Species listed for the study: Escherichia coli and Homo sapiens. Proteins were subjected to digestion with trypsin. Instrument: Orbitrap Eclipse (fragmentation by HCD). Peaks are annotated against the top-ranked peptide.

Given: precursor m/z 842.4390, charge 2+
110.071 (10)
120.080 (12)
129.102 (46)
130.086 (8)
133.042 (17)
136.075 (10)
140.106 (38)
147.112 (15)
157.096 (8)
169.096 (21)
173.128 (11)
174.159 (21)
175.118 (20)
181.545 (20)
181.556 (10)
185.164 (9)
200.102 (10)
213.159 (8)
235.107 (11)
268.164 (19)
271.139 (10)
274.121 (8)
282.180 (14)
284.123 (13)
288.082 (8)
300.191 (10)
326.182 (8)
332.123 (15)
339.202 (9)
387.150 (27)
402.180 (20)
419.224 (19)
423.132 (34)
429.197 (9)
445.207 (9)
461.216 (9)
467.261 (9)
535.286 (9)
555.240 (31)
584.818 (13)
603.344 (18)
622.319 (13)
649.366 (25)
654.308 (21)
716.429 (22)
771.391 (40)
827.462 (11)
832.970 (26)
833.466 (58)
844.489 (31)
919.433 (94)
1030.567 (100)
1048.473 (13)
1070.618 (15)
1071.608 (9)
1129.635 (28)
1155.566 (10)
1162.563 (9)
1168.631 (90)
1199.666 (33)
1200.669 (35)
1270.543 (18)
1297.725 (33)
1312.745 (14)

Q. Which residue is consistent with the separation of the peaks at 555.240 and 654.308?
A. The residue mass of valine (V) is 99.068, which matches the gap of 99.068.

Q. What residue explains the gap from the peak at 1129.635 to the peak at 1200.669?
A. Observed difference: 71.034. Matching residue: alanine (A). Residue mass: 71.037.

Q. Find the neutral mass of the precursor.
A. Computed: 1682.863 Da. Method: (m/z − 1.00728) × 2.

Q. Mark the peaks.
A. y8 (1030.57), a2 (129.10), y10 (1200.67), y11 (1297.73), y7 (844.49), b6 (555.24), y9 (1129.64), b4 (387.15), y11²⁺ (649.37), y6 (716.43), b7 (654.31), int. PAV (268.16), y4 (419.22), y5 (603.34), y1 (147.11), int. DPA (284.12), y7-NH3 (827.46), b2 (157.10), y1-NH3 (130.09), int. GDD (288.08)

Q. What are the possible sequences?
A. VGDDPAVWQLK(prop)NSAK
Conf.: 90%